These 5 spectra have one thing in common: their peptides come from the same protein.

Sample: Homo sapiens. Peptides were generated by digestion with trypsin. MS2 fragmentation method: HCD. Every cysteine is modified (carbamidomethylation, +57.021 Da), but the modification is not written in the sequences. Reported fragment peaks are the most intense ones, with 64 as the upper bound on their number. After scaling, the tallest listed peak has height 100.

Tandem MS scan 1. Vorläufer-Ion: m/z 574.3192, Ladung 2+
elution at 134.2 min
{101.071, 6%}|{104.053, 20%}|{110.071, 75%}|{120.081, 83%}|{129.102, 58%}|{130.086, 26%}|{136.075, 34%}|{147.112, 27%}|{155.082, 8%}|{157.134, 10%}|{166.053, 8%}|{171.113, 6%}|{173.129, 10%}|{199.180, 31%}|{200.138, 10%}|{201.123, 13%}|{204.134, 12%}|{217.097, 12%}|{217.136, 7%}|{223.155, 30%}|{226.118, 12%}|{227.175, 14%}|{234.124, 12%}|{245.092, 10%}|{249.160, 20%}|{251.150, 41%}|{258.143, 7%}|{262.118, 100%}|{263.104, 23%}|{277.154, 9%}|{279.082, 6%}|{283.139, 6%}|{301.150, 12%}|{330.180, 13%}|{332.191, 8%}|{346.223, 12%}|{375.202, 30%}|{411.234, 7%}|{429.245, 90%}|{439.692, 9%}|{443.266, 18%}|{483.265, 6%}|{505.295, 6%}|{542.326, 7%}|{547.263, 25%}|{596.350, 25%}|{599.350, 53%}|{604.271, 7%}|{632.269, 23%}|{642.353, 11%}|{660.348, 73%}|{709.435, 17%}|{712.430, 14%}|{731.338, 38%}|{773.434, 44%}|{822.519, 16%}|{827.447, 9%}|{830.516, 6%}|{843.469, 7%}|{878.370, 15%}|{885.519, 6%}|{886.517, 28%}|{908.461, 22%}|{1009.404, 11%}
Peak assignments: Q immonium 101.071; M immonium 104.053; F immonium 120.081; y1 166.053; a2 234.124; b2-NH3 245.092; b2 262.118; y2 263.104; b3 375.202; b7(2+) 443.266; y4-CH4SO 483.265; y4 547.263; y5-CH4SO 596.350; y5 660.348; y6-CH4SO 709.435; y6 773.434; y7-CH4SO 822.519; b7 885.519; y7 886.517
Best match: FNLILRQPM[Oxidation]
ID confidence: probable
Other contenders: -

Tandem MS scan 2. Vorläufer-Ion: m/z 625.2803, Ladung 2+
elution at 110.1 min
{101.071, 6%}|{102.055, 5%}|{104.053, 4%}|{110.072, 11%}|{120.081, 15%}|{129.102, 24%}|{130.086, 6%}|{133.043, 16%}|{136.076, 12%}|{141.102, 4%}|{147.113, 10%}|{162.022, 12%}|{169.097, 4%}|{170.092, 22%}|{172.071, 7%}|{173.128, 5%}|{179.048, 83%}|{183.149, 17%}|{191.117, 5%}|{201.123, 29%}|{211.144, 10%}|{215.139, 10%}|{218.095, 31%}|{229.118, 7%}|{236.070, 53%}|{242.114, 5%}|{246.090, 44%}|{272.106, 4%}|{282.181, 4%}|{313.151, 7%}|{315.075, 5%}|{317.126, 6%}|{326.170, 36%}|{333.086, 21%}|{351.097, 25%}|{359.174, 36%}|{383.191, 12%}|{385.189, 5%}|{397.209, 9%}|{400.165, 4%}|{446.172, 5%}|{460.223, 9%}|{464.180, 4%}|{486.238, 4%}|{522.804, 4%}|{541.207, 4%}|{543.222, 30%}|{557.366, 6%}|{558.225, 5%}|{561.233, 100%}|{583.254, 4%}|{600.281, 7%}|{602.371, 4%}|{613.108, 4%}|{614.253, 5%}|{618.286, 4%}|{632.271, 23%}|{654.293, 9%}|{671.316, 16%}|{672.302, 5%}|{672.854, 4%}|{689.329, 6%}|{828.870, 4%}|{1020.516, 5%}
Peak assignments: M immonium 104.053; C(cam) immonium 133.043; int(AP-CO) 141.102; int(AP) 169.097; y1 179.048; int(PL-CO) 183.149; int(LD-CO) 201.123; int(PL) 211.144; int(IT) 215.139; a2 218.095; int(LD) 229.118; y2 236.070; b2 246.090; int(APL) 282.181; int(PLD) 326.170; y3-H2O 333.086; y3 351.097; b3 359.174; int(PLDG) 383.191; int(APLD) 397.209; y4-H2O 446.172; b4 460.223; y4 464.180; y5-H2O 543.222; y5 561.233; b6-H2O 600.281; b6 618.286; y6 632.271; b7-H2O 671.316; b7-NH3 672.302; b7 689.329
Best match: NMITGTAPLDGC
ID confidence: confident
Other contenders: -

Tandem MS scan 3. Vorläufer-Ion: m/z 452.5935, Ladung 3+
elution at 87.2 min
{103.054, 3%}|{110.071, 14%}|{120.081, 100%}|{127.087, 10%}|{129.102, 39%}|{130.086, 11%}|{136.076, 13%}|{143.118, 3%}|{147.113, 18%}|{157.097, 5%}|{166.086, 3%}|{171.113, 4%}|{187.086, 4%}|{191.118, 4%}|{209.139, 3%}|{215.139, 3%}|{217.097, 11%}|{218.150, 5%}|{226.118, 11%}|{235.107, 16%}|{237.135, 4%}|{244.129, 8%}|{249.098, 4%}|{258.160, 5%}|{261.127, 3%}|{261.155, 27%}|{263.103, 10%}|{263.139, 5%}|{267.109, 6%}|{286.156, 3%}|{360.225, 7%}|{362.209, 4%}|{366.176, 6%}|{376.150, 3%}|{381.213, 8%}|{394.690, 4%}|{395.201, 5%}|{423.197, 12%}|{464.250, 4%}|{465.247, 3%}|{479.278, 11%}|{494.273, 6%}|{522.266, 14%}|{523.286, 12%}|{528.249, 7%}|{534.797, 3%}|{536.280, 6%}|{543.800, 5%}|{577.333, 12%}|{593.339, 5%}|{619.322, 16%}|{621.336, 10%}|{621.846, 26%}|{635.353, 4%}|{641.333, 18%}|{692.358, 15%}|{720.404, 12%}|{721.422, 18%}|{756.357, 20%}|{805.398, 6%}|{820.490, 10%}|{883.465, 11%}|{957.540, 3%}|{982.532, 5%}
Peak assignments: H immonium 110.071; y1-H2O 129.102; y1-NH3 130.086; Y immonium 136.076; a2 143.118; y1 147.113; b2 171.113; y2-NH3 244.129; y2 261.155; y3 360.225; int(VVY) 362.209; int(VEH) 366.176; b4-H2O 381.213; int(GVEH) 423.197; int(VEHV) 465.247; y8(2+) 479.278; y4 523.286; y9-H2O(2+) 534.797; b5 536.280; y9(2+) 543.800; y10(2+) 593.339; y11(2+) 621.846; b6 635.353; y6 721.422; y7 820.490; y8 957.540
Best match: IGVEHVVVYVNK
ID confidence: confident
Other contenders: -

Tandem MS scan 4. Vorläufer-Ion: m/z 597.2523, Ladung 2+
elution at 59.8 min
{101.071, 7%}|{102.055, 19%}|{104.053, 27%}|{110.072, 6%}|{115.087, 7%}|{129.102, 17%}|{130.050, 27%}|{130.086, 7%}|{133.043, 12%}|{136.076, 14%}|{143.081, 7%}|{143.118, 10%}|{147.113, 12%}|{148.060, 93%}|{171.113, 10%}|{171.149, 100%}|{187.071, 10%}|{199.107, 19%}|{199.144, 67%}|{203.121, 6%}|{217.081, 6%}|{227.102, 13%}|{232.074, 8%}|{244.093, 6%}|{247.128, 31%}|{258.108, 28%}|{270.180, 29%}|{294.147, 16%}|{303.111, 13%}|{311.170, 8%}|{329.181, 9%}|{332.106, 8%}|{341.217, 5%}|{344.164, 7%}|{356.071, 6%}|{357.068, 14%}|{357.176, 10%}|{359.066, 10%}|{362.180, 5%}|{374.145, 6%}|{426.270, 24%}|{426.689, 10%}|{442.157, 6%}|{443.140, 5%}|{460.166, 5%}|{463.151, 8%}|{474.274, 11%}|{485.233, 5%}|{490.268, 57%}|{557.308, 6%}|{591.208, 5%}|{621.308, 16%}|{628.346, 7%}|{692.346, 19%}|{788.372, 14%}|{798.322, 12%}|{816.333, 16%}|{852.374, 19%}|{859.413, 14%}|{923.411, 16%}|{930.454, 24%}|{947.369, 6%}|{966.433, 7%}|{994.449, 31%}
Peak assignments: Q immonium 101.071; E immonium 102.055; M immonium 104.053; y1-H2O 130.050; y1 148.060; b2 187.071; y2 247.128; b3 258.108; a4 329.181; int(DSE) 332.106; b4 357.176; int(QDSE) 460.166; int(DSEM) 463.151; b5 485.233; b8-H2O 798.322; b8 816.333; b9 947.369
Best match: ADAVQDSEMVE
ID confidence: confident
Other contenders: -

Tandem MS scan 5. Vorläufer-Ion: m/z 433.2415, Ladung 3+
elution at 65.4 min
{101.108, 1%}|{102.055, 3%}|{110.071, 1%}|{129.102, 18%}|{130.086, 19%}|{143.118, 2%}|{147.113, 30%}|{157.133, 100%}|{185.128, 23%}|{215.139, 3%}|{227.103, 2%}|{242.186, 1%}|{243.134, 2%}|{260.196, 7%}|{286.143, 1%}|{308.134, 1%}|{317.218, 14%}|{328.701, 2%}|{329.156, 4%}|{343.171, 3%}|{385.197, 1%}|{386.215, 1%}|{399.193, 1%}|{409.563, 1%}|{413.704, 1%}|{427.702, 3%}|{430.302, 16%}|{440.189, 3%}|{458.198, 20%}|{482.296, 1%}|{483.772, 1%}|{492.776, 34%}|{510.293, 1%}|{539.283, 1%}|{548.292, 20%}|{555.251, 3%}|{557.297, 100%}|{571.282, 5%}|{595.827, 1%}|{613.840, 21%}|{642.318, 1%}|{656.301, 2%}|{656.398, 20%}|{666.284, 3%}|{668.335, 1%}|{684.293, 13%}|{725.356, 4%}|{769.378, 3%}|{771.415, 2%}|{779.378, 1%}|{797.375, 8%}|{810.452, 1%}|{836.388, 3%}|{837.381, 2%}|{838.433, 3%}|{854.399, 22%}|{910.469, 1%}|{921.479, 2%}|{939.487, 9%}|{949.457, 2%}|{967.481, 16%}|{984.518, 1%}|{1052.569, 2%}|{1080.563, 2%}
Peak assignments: K immonium 101.108; E immonium 102.055; y1-H2O 129.102; y1-NH3 130.086; y1 147.113; a2 157.133; b2 185.128; int(LE-CO) 215.139; int(PE) 227.103; y2-H2O 242.186; int(LE) 243.134; y2 260.196; y3 317.218; y6(2+) 328.701; int(GRD) 329.156; int(EGR) 343.171; y7(2+) 386.215; y11(3+) 409.563; y4 430.302; int(EGRD) 458.198; y9-H2O(2+) 483.772; y9(2+) 492.776; int(PELGL) 510.293; y10-H2O(2+) 548.292; y10(2+) 557.297; y11(2+) 613.840; b6 642.318; y6 656.398
Best match: ALEGRDPELGLK
ID confidence: confident
Other contenders: -

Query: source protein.
Elongation factor Tu, mitochondrial (TUFM, P49411).

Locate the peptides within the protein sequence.
NMITGTAPLDGC (139-150), IGVEHVVVYVNK (174-185), ADAVQDSEMVE (186-196), ALEGRDPELGLK (226-237), FNLILRQPM (409-417).

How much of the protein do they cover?
The protein has 455 residues and they cover 56 of them (12%).